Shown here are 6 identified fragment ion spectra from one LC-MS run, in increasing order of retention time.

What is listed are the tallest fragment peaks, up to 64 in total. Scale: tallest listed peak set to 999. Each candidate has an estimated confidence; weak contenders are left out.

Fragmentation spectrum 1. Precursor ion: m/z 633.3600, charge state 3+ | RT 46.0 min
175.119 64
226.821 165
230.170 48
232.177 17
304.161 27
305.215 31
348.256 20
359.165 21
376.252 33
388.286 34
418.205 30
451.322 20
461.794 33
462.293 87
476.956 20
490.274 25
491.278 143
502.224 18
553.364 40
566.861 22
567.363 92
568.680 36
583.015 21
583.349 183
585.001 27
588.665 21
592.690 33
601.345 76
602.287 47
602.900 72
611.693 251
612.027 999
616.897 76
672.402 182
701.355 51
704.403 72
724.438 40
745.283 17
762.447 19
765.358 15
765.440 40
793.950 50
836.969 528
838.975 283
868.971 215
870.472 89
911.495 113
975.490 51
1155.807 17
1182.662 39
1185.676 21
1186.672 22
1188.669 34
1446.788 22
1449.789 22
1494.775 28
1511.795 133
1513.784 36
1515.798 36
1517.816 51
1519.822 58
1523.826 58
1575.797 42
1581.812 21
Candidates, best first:
1. (tmtpro)-ADK(tmtpro)PLVGTGM(ox)ER, 90%
Modified residues: a TMTpro tag on the N-terminus, a TMTpro tag on K3 and oxidation on M10
Molecular formula: C69[13C]14H142N18[15N]4O25S
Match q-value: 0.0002
Order not fixed by the main ion series: P4-L5, G7-G9
Marked peaks: 175.119 (y_1); 304.161 (y_2); 765.358 (y_7); 975.490 (y_9); 704.403 (y_10²⁺); 376.252 (b_1); 491.278 (b_2); 462.293 (b_3²⁺); 567.363 (b_5²⁺); 616.897 (b_6²⁺); 724.438 (b_9²⁺); 602.287 (y_6-CH4SO); 701.355 (y_7-CH4SO); 911.495 (y_9-CH4SO); 672.402 (y_10-CH4SO²⁺); 348.256 (a_1); 612.027 (prec-CH4SO³⁺); 305.215 (cleaved tag)

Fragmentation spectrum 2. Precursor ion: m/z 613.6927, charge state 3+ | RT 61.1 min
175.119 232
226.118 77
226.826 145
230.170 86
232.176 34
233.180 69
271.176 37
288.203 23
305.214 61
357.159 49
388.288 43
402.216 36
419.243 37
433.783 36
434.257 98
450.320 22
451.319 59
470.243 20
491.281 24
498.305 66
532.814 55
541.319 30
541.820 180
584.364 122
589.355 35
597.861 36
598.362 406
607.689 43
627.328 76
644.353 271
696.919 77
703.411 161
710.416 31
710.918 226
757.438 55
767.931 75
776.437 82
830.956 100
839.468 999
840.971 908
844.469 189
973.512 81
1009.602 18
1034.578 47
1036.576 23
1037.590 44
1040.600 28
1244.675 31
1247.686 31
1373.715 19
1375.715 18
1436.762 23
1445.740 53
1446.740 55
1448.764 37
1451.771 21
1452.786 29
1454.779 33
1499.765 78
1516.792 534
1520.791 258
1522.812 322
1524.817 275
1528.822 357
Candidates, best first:
1. (tmtpro)-EK(tmtpro)ESLPQMLR, 99%
Modified residues: a TMTpro tag on the N-terminus and a TMTpro tag on K2
Molecular formula: C68[13C]14H141N17[15N]4O23S
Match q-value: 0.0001
Order not fixed by the main ion series: P6-Q7
Marked peaks: 175.119 (y_1); 288.203 (y_2); 419.243 (y_3); 644.353 (y_5); 757.438 (y_6); 844.469 (y_7); 973.512 (y_8); 703.411 (y_9²⁺); 434.257 (b_1); 433.783 (b_2²⁺); 498.305 (b_3²⁺); 541.820 (b_4²⁺); 598.362 (b_5²⁺); 710.918 (b_7²⁺); 776.437 (b_8²⁺); 271.176 (y_2-NH3); 402.216 (y_3-NH3); 627.328 (y_5-NH3); 532.814 (b_4-H2O²⁺); 589.355 (b_5-H2O²⁺); 767.931 (b_8-NH3²⁺); 607.689 (prec-H2O³⁺); 357.159 (internal-PQM); 470.243 (internal-LPQM); 305.214 (cleaved tag)

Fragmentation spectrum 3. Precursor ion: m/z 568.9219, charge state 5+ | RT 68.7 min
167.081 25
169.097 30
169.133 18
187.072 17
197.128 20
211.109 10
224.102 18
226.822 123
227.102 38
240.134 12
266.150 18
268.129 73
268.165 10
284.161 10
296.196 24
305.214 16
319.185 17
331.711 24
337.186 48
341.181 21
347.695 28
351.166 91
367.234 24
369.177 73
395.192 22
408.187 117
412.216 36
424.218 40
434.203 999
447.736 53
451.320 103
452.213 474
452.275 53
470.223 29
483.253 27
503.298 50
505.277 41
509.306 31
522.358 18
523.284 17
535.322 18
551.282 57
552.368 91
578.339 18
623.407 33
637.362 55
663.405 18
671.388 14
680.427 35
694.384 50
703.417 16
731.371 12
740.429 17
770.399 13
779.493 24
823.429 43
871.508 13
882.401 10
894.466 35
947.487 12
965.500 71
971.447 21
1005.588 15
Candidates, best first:
1. (tmtpro)-FGQGEAAPVVAPAPAPAPEVQTK(tmtpro), 99%
Modified residues: a TMTpro tag on the N-terminus and a TMTpro tag on K23
Molecular formula: C117[13C]14H208N28[15N]4O37
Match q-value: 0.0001
Order not fixed by the main ion series: F1-G2, P8-A13, P14-A17, P18-E19
Marked peaks: 451.320 (y_1); 552.368 (y_2); 680.427 (y_3); 779.493 (y_4); 1005.588 (y_6); 503.298 (y_6²⁺); 671.388 (y_10²⁺); 509.306 (b_2); 637.362 (b_3); 694.384 (b_4); 823.429 (b_5); 894.466 (b_6); 965.500 (b_7); 663.405 (y_3-NH3); 331.711 (y_3-H2O²⁺); 578.339 (y_8-H2O²⁺); 947.487 (b_7-H2O); 240.134 (internal-AAP); 266.150 (internal-PAP); 268.165 (internal-APV); 296.196 (internal-PVV); 337.186 (internal-APAP); 367.234 (internal-APVV); 369.177 (internal-EAAP); 395.192 (internal-PAPE); 505.277 (internal-PAPAPA); 535.322 (internal-PVVAPA); 305.214 (cleaved tag)

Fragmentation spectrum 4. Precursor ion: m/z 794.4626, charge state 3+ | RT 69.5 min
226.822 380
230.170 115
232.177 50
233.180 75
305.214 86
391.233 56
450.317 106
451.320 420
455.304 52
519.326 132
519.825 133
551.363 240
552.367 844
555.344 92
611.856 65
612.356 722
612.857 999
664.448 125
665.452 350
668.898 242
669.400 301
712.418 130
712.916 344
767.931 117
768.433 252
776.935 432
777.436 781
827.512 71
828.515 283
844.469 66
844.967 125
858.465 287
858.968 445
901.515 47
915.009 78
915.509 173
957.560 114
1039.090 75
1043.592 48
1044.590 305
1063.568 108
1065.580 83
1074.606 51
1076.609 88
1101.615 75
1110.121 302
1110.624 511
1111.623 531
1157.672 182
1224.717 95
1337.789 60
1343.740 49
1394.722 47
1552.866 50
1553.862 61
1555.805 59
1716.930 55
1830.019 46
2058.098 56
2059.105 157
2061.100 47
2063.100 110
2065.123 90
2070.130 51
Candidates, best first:
1. (tmtpro)-TK(tmtpro)AEADISEYITK(tmtpro), 99%
Modified residues: a TMTpro tag on the N-terminus, a TMTpro tag on K2 and a TMTpro tag on K13
Molecular formula: C88[13C]21H180N18[15N]6O33
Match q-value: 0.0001
Order not fixed by the main ion series: T1-A3
Marked peaks: 451.320 (y_1); 552.367 (y_2); 665.452 (y_3); 828.515 (y_4); 957.560 (y_5); 1044.590 (y_6); 1157.672 (y_7); 1343.740 (y_9); 455.304 (b_3²⁺); 519.825 (b_4²⁺); 555.344 (b_5²⁺); 1224.717 (b_6); 612.857 (b_6²⁺); 1337.789 (b_7); 669.400 (b_7²⁺); 712.916 (b_8²⁺); 1553.862 (b_9); 777.436 (b_9²⁺); 1716.930 (b_10); 858.968 (b_10²⁺); 1830.019 (b_11); 915.509 (b_11²⁺); 768.433 (b_9-H2O²⁺); 305.214 (cleaved tag)

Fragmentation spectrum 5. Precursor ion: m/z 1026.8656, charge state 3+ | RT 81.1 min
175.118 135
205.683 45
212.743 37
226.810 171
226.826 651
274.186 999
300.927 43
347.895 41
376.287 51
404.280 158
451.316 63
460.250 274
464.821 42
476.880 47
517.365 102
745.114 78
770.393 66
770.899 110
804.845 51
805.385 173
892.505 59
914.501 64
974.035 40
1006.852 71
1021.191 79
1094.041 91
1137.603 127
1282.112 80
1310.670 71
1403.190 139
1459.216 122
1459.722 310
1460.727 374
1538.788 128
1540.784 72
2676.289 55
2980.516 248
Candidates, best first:
1. (tmtpro)-VLPYDRFETDK(tmtpro)WDVMDADVR, 90%
Modified residues: a TMTpro tag on the N-terminus and a TMTpro tag on K11
Molecular formula: C126[13C]14H214N30[15N]4O41S
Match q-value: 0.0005
Order not fixed by the main ion series: P3-D5, R6-D10, K11-D13, V14-D16, A17-D18
Marked peaks: 175.118 (y_1); 274.186 (y_2); 460.250 (y_4); 805.385 (y_7); 1538.788 (y_10); 1094.041 (y_15²⁺); 404.280 (b_1); 517.365 (b_2); 892.505 (b_5); 1540.784 (b_10); 770.899 (b_10²⁺); 1137.603 (b_13²⁺); 1403.190 (b_18²⁺); 376.287 (a_1); 1021.191 (prec-NH3³⁺)

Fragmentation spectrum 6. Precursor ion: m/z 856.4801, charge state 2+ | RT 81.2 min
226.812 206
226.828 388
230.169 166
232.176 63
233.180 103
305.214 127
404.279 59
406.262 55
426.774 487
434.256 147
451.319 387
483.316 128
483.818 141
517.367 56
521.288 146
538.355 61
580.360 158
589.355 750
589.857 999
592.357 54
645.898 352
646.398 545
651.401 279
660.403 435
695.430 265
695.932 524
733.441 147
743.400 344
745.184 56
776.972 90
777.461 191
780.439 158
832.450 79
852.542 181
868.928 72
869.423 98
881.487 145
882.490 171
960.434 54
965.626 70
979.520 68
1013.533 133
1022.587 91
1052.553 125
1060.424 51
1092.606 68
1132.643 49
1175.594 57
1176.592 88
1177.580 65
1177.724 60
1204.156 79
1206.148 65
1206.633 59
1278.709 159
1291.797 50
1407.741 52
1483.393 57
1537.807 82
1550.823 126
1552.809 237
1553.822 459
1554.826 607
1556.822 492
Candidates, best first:
1. (tmtpro)-ESVLFGDSTLALR, 90%
Modified residues: a TMTpro tag on the N-terminus
Molecular formula: C70[13C]7H127N17[15N]2O24
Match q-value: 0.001
Order not fixed by the main ion series: G6-D7, S8-R13
Marked peaks: 660.403 (y_6); 832.450 (y_8); 979.520 (y_9); 1092.606 (y_10); 1278.709 (y_12); 434.256 (b_1); 521.288 (b_2); 733.441 (b_4); 1052.553 (b_7); 406.262 (a_1); 592.357 (a_3); 305.214 (cleaved tag)
Likely interfering peptide: (tmtpro)-K(tmtpro)DLPDLVYMTEAEK(tmtpro)/3 at m/z 855.49, with 451.319 (y_1); 580.360 (y_2); 651.401 (y_3); 780.439 (y_4); 852.542 (b_2); 881.487 (y_5); 965.626 (b_3); 1175.594 (y_7)

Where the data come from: Digest: trypsin. MS used: Orbitrap Fusion Lumos.